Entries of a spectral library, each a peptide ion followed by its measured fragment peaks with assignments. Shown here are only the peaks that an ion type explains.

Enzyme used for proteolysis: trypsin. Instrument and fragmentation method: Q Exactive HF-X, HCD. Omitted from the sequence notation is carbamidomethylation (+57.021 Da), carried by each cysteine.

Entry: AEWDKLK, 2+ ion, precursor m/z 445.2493
- (102.057, 15) imm. E
- (129.104, 46) y1-H2O
- (130.088, 22) y1-NH3
- (147.115, 42) y1
- (159.094, 100) imm. W
- (173.095, 48) a2
- (201.090, 24) b2
- (260.200, 13) y2
- (336.694, 5) y5-NH3++
- (363.192, 19) b6-H2O++
- (388.296, 9) y3
- (400.724, 16) y6-H2O++
- (430.212, 6) int WDK
- (503.326, 12) y4
- (543.300, 13) int WDKL
- (689.408, 43) y5
- (818.449, 5) y6
Conf.: confident

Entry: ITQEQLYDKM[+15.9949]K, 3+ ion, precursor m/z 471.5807
- (101.073, 17) imm. Q
- (129.104, 100) y1-H2O
- (130.089, 38) y1-NH3
- (136.078, 54) imm. Y
- (147.115, 68) y1
- (187.147, 50) a2
- (215.142, 21) b2
- (294.152, 18) y2
- (537.280, 18) y4
- (590.797, 20) y9-H2O++
- (591.287, 32) y9-NH3++
- (599.799, 15) y9++
- (618.328, 22) y10-CH4SO++
- (636.342, 15) y5-CH4SO
- (650.324, 53) y10++
- (700.344, 23) y5
- (813.425, 17) y6
- (1070.532, 16) y8
Conf.: confident

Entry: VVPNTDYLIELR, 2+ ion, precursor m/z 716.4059
- (136.077, 8) imm. Y
- (171.151, 54) a2
- (175.121, 15) y1
- (199.147, 18) b2
- (288.207, 28) y2
- (313.155, 18) int PNT
- (417.252, 18) y3
- (428.183, 19) int PNTD
- (530.338, 24) y4
- (608.331, 35) y10-H2O++
- (608.826, 36) y10-NH3++
- (617.335, 100) y10++
- (643.422, 25) y5
- (806.489, 32) y6
- (921.517, 23) y7
- (1022.565, 48) y8
- (1136.609, 33) y9
- (1233.662, 51) y10
Conf.: confident

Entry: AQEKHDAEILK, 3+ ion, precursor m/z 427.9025
- (102.057, 12) imm. E
- (110.073, 19) imm. H
- (129.104, 100) y1-H2O
- (130.088, 31) y1-NH3
- (147.115, 42) y1
- (183.079, 18) b2-NH3
- (200.106, 19) b2
- (260.201, 16) y2
- (355.168, 13) b6++
- (413.237, 9) y7++
- (455.214, 15) b8++
- (511.752, 12) b9++
- (532.798, 14) y9-H2O++
- (541.801, 16) y9++
- (573.369, 8) y5
- (597.322, 28) y10-NH3++
- (688.394, 11) y6
- (909.416, 8) b8
Conf.: confident